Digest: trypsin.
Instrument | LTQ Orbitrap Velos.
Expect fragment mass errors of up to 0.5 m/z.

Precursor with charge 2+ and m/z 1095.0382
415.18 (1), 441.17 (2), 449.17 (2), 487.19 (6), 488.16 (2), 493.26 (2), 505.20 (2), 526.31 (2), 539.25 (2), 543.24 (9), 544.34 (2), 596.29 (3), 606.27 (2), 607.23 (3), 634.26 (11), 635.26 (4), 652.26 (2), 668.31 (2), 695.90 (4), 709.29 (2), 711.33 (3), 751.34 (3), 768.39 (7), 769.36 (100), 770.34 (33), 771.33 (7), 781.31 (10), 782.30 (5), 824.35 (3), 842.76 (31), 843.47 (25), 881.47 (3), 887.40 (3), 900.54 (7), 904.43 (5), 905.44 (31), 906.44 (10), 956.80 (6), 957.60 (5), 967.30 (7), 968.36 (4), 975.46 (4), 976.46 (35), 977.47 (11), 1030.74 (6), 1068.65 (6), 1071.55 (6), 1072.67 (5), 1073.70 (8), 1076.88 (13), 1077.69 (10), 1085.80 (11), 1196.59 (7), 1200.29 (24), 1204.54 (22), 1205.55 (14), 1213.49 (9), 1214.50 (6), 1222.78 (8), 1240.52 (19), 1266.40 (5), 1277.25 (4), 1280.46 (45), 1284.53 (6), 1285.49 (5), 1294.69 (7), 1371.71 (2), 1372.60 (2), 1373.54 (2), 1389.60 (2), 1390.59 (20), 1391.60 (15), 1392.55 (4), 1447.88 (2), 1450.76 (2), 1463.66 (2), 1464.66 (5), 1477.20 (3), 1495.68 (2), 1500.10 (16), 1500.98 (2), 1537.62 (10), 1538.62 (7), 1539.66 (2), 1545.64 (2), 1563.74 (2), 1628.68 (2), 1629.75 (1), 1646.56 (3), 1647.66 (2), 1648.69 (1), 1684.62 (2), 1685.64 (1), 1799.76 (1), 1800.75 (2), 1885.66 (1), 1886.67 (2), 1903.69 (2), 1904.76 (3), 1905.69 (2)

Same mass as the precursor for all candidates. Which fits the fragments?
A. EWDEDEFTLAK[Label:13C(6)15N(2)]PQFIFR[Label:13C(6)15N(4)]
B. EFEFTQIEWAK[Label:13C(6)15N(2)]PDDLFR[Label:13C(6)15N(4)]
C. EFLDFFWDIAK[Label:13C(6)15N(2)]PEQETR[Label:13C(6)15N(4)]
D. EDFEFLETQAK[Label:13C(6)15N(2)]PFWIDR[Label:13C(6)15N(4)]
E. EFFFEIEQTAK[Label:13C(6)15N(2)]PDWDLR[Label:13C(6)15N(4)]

Chosen: C (EFLDFFWDIAK[Label:13C(6)15N(2)]PEQETR[Label:13C(6)15N(4)]).

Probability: 99%
Peak annotations:
- 415.18: y3
- 543.24: y4
- 769.36: y6
- 905.44: y7
- 976.46: y8
- 1204.54: y10
- 1390.59: y11
- 695.90: y11++
- 1537.62: y12
- 842.76: y13++
- 900.54: y14++
- 505.20: b4
- 652.26: b5
- 1213.49: b9
- 1284.53: b10
- 751.34: y6-H2O
- 887.40: y7-H2O
- 1071.55: y9-H2O
- 1373.54: y11-NH3
- 487.19: b4-H2O
- 634.26: b5-H2O
- 781.31: b6-H2O
- 967.30: b7-H2O
- 1085.80: precursor-H2O++
- 488.16: b4-H2O iso1
- 544.34: y4 iso1
- 770.34: y6 iso1
- 906.44: y7 iso1
- 977.47: y8 iso1
- 1072.67: y9-H2O iso1
- 1205.55: y10 iso1
- 1214.50: b9 iso1
- 1285.49: b10 iso1
- 1391.60: y11 iso1
- 1538.62: y12 iso1